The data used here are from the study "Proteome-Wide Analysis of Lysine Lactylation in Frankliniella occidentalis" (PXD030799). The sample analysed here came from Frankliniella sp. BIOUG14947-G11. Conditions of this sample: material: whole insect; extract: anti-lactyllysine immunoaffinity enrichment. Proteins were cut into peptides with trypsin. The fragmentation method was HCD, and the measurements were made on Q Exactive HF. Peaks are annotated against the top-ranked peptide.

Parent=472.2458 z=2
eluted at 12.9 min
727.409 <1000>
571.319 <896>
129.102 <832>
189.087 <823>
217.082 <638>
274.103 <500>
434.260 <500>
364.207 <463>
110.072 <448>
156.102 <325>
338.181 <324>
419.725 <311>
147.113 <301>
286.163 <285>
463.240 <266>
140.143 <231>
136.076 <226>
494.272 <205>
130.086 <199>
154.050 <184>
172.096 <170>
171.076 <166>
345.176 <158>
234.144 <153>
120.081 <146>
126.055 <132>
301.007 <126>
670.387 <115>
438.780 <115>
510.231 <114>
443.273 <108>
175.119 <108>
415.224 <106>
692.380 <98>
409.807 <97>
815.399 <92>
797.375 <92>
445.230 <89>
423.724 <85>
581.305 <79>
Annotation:
imm(H): 110.072
y1-18: 129.102
y1-17: 130.086
y1: 147.113
a2: 189.087
b2: 217.082
y2: 234.144
b3: 274.103
y4(2+): 286.163
int(HK[Lactyl]): 338.181
y6(2+): 364.207
y7-18(2+): 419.725
y3: 434.260
precursor-18(2+): 463.240
int(GVHK[Lactyl]): 494.272
b5: 510.231
y4: 571.319
y5: 670.387
y6: 727.409
b7: 797.375
Leading candidate: SEGVHK[Lactyl]SK
Match confidence: 90%
Could also be: none close
Mods: lactylation on K6 | Theoretical neutral mass: 942.4771 Da | Intensity explained: 75% | Bonds covered: 6 of 7 | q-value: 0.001 | Neutral mass: 942.477 Da | Specificity: one end was not made by the enzyme | Order not fixed by the main ion series: S1-E2